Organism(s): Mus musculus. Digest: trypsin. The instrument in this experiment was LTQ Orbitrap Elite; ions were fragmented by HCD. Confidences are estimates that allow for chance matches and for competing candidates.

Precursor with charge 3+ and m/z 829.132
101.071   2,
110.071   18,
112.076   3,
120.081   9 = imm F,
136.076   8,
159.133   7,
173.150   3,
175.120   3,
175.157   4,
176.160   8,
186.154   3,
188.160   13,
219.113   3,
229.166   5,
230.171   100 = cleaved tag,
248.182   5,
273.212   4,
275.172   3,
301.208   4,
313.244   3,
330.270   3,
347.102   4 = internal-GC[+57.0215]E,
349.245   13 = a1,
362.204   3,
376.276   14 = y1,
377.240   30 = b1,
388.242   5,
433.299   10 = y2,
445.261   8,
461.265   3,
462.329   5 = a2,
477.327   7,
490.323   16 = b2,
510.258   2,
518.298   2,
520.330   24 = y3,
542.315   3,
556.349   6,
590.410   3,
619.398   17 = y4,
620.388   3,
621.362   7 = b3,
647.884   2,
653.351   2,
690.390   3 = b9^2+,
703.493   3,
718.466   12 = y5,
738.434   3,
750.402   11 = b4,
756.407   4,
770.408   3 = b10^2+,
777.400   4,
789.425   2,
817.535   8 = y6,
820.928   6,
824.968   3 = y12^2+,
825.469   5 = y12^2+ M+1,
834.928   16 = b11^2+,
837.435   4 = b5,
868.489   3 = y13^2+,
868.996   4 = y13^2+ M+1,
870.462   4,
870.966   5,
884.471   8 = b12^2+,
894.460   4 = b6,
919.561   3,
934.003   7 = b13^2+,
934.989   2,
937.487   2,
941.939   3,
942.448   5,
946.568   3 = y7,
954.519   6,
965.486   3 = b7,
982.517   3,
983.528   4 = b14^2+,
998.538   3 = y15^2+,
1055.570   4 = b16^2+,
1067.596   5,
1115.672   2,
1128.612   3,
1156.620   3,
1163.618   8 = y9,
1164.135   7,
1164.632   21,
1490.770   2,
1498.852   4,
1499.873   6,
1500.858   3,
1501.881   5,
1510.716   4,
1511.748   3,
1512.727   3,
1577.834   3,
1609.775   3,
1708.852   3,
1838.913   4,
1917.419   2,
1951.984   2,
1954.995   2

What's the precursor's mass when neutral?
2484.374 Da, found by subtracting 1.00728 from the m/z and multiplying the difference by 3.

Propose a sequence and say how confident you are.
[+229.1629]-FIMESGAK[+229.1629]GC[+57.0215]EVVVSGK[+229.1629] 99%